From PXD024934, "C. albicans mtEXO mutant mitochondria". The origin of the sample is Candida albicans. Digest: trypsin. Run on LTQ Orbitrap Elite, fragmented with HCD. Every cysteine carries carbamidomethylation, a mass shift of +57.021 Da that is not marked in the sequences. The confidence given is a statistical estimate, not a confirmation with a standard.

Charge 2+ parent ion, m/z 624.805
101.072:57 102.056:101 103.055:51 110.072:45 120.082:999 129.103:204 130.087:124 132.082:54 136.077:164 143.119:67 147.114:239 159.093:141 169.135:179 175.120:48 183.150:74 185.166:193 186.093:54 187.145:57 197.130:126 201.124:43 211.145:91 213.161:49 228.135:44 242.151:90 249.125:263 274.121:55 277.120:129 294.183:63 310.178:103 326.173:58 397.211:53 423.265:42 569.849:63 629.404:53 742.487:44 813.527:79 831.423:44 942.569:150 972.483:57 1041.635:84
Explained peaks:
ion	m/z
imm E	102.056
imm F	120.082
y1-H2O	129.103
y1-NH3	130.087
imm Y	136.077
y1	147.114
imm W	159.093
a2	249.125
internal SW	274.121
b2	277.120
y2	310.178
y3	423.265
y7	972.483
Candidate: FEEFSWIYK, confident, 99%
Mods: none
Molecular formula: C63H81N11O16
Matched intensity: 57%
Cleavages seen: 4 of 8
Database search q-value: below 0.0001
Measured neutral mass: 1247.595 Da
Residues whose order the peaks leave open: F1-E2, E3-W6